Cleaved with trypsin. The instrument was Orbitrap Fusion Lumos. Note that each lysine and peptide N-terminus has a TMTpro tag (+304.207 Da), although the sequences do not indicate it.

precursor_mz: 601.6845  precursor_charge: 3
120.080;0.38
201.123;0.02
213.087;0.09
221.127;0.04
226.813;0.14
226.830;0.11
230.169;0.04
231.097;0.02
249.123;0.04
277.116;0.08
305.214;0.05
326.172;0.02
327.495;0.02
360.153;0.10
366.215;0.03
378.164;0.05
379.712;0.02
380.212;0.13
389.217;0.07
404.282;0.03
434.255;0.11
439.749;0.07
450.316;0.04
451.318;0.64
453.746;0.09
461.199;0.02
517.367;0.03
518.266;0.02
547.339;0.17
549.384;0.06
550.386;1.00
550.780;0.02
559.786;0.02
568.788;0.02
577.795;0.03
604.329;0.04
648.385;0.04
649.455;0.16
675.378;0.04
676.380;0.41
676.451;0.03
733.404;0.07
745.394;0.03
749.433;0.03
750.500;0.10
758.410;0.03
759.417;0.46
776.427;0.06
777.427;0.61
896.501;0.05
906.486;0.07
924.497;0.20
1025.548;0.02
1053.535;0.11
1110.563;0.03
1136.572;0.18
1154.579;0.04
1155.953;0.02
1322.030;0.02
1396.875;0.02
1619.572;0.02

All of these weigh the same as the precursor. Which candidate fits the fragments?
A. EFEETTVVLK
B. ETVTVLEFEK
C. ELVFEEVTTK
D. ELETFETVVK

The answer is D.

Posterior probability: 99%
Peak assignments: 120.080 [imm F]; 201.123 [int. TV]; 213.087 [int. ET-H2O]; 221.127 [int. TF-CO]; 231.097 [int. ET]; 249.123 [int. TF]; 277.116 [int. FE]; 305.214 [intact tag]; 360.153 [int. ETF-H2O]; 378.164 [int. ETF]; 434.255 [b1]; 451.318 [y1]; 547.339 [b2]; 550.386 [y2]; 648.385 [a3]; 649.455 [y3]; 676.380 [b3]; 749.433 [a4]; 750.500 [y4]; 759.417 [b4-H2O]; 777.427 [b4]; 896.501 [a5]; 906.486 [b5-H2O]; 924.497 [b5]; 1025.548 [a6]; 1053.535 [b6]; 1136.572 [b7-H2O]; 1154.579 [b7]